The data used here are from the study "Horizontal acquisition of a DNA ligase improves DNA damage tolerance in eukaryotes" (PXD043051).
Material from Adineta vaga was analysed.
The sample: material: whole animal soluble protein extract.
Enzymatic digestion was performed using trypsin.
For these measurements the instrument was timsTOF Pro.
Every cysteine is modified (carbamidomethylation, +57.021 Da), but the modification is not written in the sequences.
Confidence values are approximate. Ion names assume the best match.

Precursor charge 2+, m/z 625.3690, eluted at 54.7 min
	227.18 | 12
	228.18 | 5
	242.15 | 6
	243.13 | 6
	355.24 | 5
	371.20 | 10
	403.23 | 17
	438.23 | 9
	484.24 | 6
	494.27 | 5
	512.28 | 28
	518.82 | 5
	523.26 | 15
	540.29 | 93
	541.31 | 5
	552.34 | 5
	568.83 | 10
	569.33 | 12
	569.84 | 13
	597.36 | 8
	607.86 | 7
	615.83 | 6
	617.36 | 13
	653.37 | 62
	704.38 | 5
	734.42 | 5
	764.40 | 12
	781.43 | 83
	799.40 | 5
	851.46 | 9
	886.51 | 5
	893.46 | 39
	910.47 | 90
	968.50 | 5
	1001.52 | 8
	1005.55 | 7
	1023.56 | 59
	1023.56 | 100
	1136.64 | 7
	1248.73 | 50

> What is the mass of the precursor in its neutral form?
The expression (m/z − 1.00728) × 2 evaluates to 1248.723 Da.

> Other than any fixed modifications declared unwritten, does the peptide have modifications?
No, none to report.

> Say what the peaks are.
403.23	y3 +LDR
540.29	y4 +H
653.37	y5 +I
781.43	y6 +Q
910.47	y7 +E
1023.56	y8 +L
512.28	y8^2+
1136.64	y9 +L
568.83	y9^2+
227.18	b2 +LL
597.36	b5 +LEQ
523.26	y4-NH3
764.40	y6-NH3
893.46	y7-NH3
1005.55	y8-H2O
242.15	int(QI)
243.13	int(LE)
569.33	y9^2+ isotope
569.84	y9^2+ 2nd isotope

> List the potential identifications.
LLLEQIHLDR
Match confidence: confident, 99%
Alternatives: none found

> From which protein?
RBR-type E3 ubiquitin transferase (EDS130_LOCUS6909, A0A813VWZ0, Adineta ricciae), residues 166 to 175; the same sequence is also encoded elsewhere (other genes: 8).

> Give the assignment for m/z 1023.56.
The signal at m/z 1023.56 corresponds to y8, namely the last 8 residues (LEQIHLDR), charge 1+.

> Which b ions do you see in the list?
b2 and b5.

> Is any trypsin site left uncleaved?
No.